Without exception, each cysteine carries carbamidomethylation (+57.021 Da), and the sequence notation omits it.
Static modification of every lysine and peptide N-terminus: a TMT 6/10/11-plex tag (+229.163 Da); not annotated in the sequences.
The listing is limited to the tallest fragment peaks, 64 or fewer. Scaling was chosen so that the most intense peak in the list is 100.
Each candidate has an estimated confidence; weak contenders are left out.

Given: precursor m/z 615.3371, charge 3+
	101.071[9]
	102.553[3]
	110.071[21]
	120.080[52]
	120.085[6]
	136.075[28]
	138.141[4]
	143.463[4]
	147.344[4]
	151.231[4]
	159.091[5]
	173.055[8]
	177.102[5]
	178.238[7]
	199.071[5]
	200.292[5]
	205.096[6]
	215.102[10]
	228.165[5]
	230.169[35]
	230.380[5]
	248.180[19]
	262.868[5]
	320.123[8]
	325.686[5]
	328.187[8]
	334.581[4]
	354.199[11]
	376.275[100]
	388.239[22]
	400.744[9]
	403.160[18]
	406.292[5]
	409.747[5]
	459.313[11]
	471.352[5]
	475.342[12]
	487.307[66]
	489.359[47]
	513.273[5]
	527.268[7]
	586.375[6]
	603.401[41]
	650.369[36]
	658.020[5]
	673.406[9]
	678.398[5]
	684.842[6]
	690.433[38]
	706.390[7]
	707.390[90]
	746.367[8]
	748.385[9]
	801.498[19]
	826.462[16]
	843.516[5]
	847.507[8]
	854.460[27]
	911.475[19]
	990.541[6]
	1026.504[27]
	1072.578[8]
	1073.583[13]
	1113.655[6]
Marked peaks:
y1: 376.275
b5: 707.390
b3: 487.307
immonium F: 120.080
y2: 489.359
y3: 603.401
y4: 690.433
b4: 650.369
whole tag: 230.169
immonium Y: 136.075
b8: 1026.504
b6: 854.460
b2: 388.239
b7: 911.475
a6: 826.462
a3: 459.313
y4-17: 673.406
immonium Q: 101.071
y5-18^2: 400.744
internal-GD: 173.055
internal-FGD: 320.123
internal-GF: 205.096
y7: 990.541
y3-17: 586.375
y5^2: 409.747
internal-GF-28: 177.102
Proposed sequence: SAVYGFGDQSNLK (0.99)
Chemical formula: C77[13C]8H132N18[15N]2O25
Precursor error: +0.7 ppm
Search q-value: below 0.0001
Source protein: Saccharopine dehydrogenase-like oxidoreductase (SCCPDH, A0ABI7WRZ7)
Residues: 199-211
Precursor neutral mass: 1842.989 Da
Order taken from the database: S1-A2

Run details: Organism of origin: Felis catus. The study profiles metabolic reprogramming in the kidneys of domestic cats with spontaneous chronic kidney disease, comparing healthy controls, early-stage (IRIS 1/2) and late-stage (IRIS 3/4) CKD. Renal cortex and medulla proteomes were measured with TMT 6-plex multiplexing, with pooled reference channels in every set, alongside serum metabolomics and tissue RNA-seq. Recorded for this sample: material: kidney cortex. Peptides were generated by digestion with trypsin. Recorded on Orbitrap Fusion Lumos.